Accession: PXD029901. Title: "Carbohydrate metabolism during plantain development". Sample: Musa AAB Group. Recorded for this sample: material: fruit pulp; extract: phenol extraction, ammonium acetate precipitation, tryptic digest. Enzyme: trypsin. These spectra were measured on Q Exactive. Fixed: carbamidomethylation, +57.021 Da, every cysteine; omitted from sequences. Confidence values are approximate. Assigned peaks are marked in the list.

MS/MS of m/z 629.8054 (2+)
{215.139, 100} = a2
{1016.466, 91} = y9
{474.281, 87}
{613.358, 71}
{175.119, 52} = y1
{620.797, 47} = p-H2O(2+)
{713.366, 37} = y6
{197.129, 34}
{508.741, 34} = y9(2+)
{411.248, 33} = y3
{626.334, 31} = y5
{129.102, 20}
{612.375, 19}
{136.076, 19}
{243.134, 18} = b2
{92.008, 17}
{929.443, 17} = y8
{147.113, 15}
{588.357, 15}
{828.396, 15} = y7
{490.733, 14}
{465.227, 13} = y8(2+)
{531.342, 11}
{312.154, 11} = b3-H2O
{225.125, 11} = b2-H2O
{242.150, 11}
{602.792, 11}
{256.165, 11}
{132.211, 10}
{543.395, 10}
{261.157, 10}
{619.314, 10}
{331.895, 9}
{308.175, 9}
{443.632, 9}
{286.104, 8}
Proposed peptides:
  ELSTDSSQHVR | 99%
Molecular formula: C50H83N17O21; Calculated monoisotopic mass: 1257.5949 Da; Precursor error: +1.0 ppm; Share of listed intensity explained: 54%; Stretches of unproven order: E1-L2, S7-Q8, H9-V10